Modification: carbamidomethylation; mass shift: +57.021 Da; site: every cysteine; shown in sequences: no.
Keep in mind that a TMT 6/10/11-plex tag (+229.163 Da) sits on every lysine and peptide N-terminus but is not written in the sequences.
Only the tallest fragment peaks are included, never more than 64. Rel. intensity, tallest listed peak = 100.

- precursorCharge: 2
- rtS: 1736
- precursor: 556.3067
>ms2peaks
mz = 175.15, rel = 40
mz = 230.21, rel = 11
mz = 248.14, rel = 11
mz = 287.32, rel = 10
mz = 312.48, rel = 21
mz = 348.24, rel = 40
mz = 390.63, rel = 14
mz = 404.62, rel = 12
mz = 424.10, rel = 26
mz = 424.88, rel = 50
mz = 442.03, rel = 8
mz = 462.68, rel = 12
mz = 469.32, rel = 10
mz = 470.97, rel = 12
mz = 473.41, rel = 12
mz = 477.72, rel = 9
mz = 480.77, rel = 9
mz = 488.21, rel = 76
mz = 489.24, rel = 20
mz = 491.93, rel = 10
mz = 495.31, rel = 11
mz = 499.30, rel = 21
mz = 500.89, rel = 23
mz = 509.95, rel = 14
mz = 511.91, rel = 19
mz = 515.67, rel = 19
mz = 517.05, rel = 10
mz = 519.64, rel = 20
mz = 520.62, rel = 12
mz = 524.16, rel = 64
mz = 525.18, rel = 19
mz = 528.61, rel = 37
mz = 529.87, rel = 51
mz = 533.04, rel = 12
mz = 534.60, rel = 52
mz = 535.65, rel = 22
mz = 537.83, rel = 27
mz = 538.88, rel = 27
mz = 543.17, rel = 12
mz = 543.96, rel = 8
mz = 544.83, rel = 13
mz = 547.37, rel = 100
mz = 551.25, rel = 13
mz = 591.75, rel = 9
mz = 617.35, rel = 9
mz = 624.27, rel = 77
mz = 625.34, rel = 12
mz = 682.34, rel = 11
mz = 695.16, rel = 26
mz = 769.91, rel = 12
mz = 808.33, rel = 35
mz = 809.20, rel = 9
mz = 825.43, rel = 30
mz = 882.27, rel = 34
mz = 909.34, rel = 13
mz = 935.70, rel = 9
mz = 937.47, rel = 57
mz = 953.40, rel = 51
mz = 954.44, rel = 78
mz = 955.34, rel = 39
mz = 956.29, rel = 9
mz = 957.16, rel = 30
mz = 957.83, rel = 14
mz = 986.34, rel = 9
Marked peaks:
m/z 175.15: y(1)
m/z 287.32: b(1)
m/z 348.24: b(5)^2
m/z 424.10: b(2)
m/z 488.21: y(4)
m/z 489.24: y(4)+i
m/z 495.31: b(3)
m/z 547.37: precursor-18^2
m/z 617.35: y(5)
m/z 624.27: b(4)
m/z 625.34: b(4)+i
m/z 695.16: b(5)
m/z 808.33: b(6)
m/z 809.20: b(6)+i
m/z 825.43: y(7)
m/z 937.47: b(7)
Likeliest peptide: GHAEALER (confidence 0.99)
Chemical formula: C44[13C]4H79N14[15N]O15 | Mass error: +0.3 ppm | Matched intensity: 36% | Backbone bonds with an ion: 7 of 7 | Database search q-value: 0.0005 | Organism: Paratrimastix pyriformis | Neutral mass: 1110.599 Da | Order not shown by the fragments: none

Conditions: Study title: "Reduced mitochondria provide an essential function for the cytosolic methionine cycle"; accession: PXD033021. The sample was taken from Paratrimastix pyriformis. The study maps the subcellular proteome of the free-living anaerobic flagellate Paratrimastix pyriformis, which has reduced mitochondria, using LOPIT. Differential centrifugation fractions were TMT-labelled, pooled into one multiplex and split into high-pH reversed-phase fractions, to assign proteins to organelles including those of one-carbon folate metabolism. Conditions of this sample: material: cells; tmt channels: differential centrifugation subcellular fractions (LOPIT). Proteins were proteolysed with trypsin. Fragmentation was carried out by CID, with Orbitrap Fusion as the instrument. Fragment masses are of low resolution, good to about 0.5 m/z.